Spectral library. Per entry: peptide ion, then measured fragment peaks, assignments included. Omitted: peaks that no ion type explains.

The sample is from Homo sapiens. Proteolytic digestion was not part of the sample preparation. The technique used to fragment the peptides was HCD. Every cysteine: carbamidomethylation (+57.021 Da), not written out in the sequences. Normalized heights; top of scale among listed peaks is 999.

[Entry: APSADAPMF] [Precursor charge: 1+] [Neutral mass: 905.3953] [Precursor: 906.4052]
888.3909[92] p-H2O
835.3636[92] y8
741.3214[131] b8
713.3267[82] a8
610.2823[107] b7
513.2292[999] b6
495.2187[232] b6-H2O
485.2360[209] a6
465.2159[281] y4
442.1925[342] b5
424.1818[366] b5-H2O
394.1792[833] y3
371.1567[146] internal PSAD
327.1671[64] b4
256.1288[97] b3
229.0999[297] internal PM
201.1058[85] internal PM-CO
169.0974[93] b2
141.1022[74] a2
Probability correct: 0.99

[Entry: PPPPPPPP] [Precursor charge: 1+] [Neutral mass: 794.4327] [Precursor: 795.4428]
698.3870[82] y7
601.3345[999] y6
504.2815[187] y5
407.2291[976] y4
310.1759[123] y3
213.1232[123] y2
195.1129[26] b2
Probability correct: 0.98

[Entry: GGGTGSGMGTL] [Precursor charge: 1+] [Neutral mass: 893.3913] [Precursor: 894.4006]
876.3884[876] p-H2O
780.3558[106] y9
763.3047[261] b10
762.3462[64] y9-H2O
745.2947[641] b10-H2O
723.3350[105] y8
662.2568[120] b9
644.2464[383] b9-H2O
622.2880[219] y7
605.2348[290] b8
604.2756[133] y7-H2O
587.2244[999] b8-H2O
565.2650[147] y6
547.2542[88] y6-H2O
478.2331[167] y5
474.1944[82] b7
460.2231[134] y5-H2O
456.1841[286] b7-H2O
417.1717[58] b6
399.1622[191] b6-H2O
347.1383[113] internal GMGT
290.1714[69] y3
Probability correct: 0.99